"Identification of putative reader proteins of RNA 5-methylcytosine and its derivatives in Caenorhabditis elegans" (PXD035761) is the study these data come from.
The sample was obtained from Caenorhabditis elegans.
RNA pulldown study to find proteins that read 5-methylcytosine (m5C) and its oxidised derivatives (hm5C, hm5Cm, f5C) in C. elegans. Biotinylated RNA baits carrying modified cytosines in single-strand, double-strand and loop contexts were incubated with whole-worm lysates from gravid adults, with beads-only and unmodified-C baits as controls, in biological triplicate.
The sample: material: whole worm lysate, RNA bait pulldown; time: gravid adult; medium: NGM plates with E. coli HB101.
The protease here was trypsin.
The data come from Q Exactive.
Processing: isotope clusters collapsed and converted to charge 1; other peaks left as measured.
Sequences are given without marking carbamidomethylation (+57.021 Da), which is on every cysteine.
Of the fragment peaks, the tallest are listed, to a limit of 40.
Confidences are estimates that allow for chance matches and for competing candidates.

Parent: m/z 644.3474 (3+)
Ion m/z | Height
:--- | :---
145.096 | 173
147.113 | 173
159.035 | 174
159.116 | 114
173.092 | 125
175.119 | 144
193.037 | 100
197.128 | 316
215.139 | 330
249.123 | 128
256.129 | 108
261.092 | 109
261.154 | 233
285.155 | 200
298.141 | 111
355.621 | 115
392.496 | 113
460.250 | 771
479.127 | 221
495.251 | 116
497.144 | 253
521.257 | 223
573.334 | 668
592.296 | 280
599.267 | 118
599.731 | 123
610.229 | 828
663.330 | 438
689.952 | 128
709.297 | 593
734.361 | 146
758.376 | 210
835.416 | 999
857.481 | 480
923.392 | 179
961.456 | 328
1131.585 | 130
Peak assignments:
147.11  y(1) +K
261.15  y(2) +N
460.25  y(4) +AQ
573.33  y(5) +L
857.48  y(8) +GNI
961.46  b(8)
285.16  int LGN
Interpretation: KKEDSIMELGNILAQNK
Reliability: 90%
Mods: none; Elemental formula: C82H143N23O28S; Monoisotopic mass: 1930.0194 Da; Precursor error: +0.5 ppm; Source protein: Probable 26S proteasome regulatory subunit rpn-6.1 (rpn-6.1, Q20938); Residues: 59-75; Protein's organism: Caenorhabditis elegans; Observed mass: 1930.020 Da